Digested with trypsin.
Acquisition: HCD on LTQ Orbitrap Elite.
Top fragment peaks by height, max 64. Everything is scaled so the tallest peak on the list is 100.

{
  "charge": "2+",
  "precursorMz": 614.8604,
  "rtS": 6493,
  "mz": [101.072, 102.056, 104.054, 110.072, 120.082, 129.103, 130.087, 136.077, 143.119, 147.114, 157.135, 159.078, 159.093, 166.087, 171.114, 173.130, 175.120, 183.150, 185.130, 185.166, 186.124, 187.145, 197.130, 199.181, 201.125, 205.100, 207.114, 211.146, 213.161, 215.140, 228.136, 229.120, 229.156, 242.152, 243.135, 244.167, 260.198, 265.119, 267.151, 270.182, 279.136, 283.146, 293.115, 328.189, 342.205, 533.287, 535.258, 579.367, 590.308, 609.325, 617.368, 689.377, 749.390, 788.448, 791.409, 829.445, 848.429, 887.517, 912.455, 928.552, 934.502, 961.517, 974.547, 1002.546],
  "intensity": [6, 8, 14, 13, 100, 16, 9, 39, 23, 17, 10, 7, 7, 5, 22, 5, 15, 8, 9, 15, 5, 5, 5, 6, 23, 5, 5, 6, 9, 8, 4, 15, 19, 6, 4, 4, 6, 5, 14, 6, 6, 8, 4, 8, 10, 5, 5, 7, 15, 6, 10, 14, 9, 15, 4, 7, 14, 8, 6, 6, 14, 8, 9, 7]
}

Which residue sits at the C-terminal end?
Arginine (R).

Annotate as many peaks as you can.
120.08 is F immonium; 175.12 is y1; 201.13 is a2; 229.12 is b2; 328.19 is int. DIV; 342.21 is b3; 533.29 is y5; 590.31 is y6; 689.38 is y7; 788.45 is y8; 887.52 is y9

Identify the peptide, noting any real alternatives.
IDIVVVGPGFGR (0.99)